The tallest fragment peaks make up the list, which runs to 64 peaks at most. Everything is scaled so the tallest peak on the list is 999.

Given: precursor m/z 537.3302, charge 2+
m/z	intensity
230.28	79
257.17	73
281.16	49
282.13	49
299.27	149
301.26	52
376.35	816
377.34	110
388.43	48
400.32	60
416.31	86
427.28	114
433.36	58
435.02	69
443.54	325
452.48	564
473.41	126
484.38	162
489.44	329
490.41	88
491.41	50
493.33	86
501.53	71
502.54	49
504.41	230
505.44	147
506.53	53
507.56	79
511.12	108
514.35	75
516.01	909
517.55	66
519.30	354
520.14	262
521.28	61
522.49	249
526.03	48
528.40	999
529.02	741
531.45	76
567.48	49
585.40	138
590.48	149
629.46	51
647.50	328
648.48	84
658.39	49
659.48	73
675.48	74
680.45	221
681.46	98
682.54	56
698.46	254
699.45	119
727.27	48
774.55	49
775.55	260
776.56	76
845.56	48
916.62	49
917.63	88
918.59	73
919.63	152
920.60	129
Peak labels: 281.16 [b3-H2O+], 299.27 [b3+], 376.35 [y1+], 377.34 [y1+ iso1], 388.43 [y5++], 427.28 [b4+], 452.48 [y6++], 484.38 [b5+], 489.44 [y2+], 490.41 [y2+ iso1], 528.40 [precursor-H2O++], 567.48 [b6-H2O+], 585.40 [b6+], 590.48 [y3+], 629.46 [y4-H2O+], 647.50 [y4+], 648.48 [y4+ iso1], 680.45 [b7-H2O+], 698.46 [b7+], 699.45 [b7+ iso1], 775.55 [y5+], 776.56 [y5+ iso1]
Plausible peptides:
  AVQQGTIK[TMT6plex] (99%)
Modifications: a TMT 6/10/11-plex tag on K8
Molecular formula: C44[13C]4H85N12[15N]O14
Calculated mass: 1072.6443 Da
Intensity explained: 48%
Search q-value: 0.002
Organism: Mus musculus
Neutral mass: 1072.646 Da

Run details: In terms of species, the sample is from Mus musculus. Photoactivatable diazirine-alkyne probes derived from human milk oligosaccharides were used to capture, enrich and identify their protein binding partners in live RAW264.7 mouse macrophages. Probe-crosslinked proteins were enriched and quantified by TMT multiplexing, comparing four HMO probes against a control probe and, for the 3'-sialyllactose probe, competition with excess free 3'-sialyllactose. Recorded for this sample: strain: RAW 264.7; material: macrophage cells; extract: streptavidin enrichment of probe-crosslinked proteins. The proteins underwent trypsin digestion. Fragmentation type: CID. Fragment m/z values are accurate only to about 0.5.